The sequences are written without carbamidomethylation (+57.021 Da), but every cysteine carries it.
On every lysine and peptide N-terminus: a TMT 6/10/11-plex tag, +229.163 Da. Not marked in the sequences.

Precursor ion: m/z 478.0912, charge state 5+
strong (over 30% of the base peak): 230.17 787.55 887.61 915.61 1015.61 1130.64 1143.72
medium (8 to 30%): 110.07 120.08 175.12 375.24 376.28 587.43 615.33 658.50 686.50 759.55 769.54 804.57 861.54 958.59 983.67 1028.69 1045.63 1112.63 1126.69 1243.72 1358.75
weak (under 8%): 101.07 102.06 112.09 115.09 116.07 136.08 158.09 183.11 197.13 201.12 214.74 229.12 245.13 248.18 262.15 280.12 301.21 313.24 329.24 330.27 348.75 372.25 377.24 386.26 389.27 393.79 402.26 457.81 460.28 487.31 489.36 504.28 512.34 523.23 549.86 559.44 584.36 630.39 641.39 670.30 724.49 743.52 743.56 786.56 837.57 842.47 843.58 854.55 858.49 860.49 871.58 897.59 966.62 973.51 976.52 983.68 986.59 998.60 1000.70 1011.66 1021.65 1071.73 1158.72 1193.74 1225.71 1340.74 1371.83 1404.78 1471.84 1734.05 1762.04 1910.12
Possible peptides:
1. KVTQLDLDGPKELSR	99%
Formula: C97[13C]12H187N24[15N]3O31 | Monoisotopic mass: 2385.4200 Da | Explained intensity: 73% | Cleavages seen: 14 of 14
Peak assignments: 1015.61 -> y(7), 1143.72 -> b(6), 915.61 -> b(4), 787.55 -> b(3), 887.61 -> a(4), 1130.64 -> y(8), 230.17 -> intact tag, 958.59 -> y(6), 769.54 -> b(3)-H2O, 686.50 -> b(2), 1243.72 -> y(9), 175.12 -> y(1), 1028.69 -> b(5), 587.43 -> b(1), 1126.69 -> b(6)-NH3, 1358.75 -> y(10), 759.55 -> a(3), 861.54 -> y(5), 1112.63 -> y(8)-H2O, 658.50 -> a(2), 375.24 -> y(3), 201.12 -> internal-VT, 998.60 -> y(7)-NH3, 897.59 -> b(4)-H2O, 1225.71 -> y(9)-H2O, 1340.74 -> y(10)-H2O, 229.12 -> internal-LD, 262.15 -> y(2), 1000.70 -> a(5), 101.07 -> imm. Q, 504.28 -> y(4), 559.44 -> a(1), 158.09 -> y(1)-NH3, 102.06 -> imm. E, 1011.66 -> b(5)-NH3, 641.39 -> internal-GPKE, 245.13 -> y(2)-NH3, 584.36 -> internal-PKE, 183.11 -> internal-VT-H2O, 512.34 -> internal-GPK, 112.09 -> imm. R-NH3, 842.47 -> y(13)-NH3(2+), 1371.83 -> b(8), 487.31 -> internal-KE, 1471.84 -> y(11)

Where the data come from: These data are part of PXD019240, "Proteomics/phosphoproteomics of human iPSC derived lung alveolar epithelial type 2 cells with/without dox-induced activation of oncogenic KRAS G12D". Derived from Homo sapiens. Proteolytic enzyme: trypsin. Acquisition instrument: Q Exactive HF-X. The software merged each recognised isotope cluster into one peak at charge 1.